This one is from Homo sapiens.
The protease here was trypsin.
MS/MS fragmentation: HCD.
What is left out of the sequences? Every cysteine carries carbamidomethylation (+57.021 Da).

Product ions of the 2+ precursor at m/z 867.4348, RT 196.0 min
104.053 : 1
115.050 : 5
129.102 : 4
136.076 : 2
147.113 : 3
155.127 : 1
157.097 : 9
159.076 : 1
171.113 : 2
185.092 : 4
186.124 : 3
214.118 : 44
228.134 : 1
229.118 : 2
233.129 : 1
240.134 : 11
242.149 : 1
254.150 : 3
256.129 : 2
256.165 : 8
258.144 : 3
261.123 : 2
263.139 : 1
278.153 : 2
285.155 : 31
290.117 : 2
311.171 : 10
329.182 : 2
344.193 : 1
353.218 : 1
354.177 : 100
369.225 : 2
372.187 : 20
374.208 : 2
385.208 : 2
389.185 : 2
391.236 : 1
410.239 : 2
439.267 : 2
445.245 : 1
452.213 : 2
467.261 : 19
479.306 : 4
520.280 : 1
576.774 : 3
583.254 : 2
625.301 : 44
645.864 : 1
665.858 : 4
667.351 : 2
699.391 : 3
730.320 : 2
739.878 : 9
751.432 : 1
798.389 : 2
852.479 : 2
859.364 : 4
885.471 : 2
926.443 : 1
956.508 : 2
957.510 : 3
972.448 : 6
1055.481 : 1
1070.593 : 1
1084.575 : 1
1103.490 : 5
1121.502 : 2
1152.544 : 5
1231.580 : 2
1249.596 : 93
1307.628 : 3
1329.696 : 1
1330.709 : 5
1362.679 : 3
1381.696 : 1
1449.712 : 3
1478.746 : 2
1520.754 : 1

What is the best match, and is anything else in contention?
* (carb)-AVASLPPEQMFELMK (confidence 99%)

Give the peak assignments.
[(354.18, "b4-H2O"), (1249.60, "y10"), (214.12, "b2"), (625.30, "y10(2+)"), (285.16, "b3"), (372.19, "b4"), (467.26, "b5-H2O"), (240.13, "internal VAS-H2O"), (1152.54, "y9"), (115.05, "b1"), (129.10, "y1-H2O"), (1449.71, "y12"), (186.12, "a2"), (147.11, "y1"), (258.14, "internal VAS"), (1362.68, "y11"), (576.77, "y9(2+)"), (171.11, "internal VA"), (1231.58, "y10-H2O"), (261.12, "y2-NH3"), (278.15, "y2"), (730.32, "internal PPEQMF"), (583.25, "internal PPEQM"), (667.35, "y5"), (798.39, "y6"), (374.21, "y3-NH3"), (452.21, "internal PPEQ"), (391.24, "y3"), (926.44, "y7"), (1055.48, "y8"), (1520.75, "y13"), (520.28, "y4"), (104.05, "immonium M"), (344.19, "a4"), (159.08, "internal AS")]